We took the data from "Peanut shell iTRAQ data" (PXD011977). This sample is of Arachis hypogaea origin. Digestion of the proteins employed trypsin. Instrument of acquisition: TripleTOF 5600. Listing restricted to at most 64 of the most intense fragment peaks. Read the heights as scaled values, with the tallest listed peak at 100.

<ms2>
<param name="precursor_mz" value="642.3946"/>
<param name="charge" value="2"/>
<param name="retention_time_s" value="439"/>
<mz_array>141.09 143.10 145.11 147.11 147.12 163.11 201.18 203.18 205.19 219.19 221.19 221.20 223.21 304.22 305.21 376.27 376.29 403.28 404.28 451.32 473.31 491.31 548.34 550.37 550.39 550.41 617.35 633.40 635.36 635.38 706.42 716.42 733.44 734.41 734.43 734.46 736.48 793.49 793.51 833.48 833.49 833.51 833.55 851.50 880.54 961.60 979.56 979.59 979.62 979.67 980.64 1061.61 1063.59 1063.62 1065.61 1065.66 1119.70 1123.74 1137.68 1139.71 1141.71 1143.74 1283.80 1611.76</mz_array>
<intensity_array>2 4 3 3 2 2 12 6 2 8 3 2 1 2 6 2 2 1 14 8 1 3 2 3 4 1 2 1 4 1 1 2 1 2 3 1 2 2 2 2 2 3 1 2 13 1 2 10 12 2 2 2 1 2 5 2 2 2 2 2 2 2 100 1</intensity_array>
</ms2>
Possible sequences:
1. (itraq8)-VSGSVVK(itraq8) [0.99]
PTMs: an iTRAQ 8-plex tag on the N-terminus and an iTRAQ 8-plex tag on K7
Formula: C43[13C]14H102N14[15N]2O16
Calculated monoisotopic mass: 1282.8070 Da
Error: -25.2 ppm
Intensity explained: 57%
Bonds covered: 6 of 6
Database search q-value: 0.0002
Stretches of unproven order: none
Peak annotations:
451.32 → y1
550.39 → y2
736.48 → y4
793.51 → y5
880.54 → y6
404.28 → b1
491.31 → b2
548.34 → b3
635.36 → b4
734.43 → b5
833.51 → b6
473.31 → b2-H2O
617.35 → b4-H2O
716.42 → b5-H2O
376.29 → a1
633.40 → precursor-H2O++
1283.80 → precursor
305.21 → cleaved tag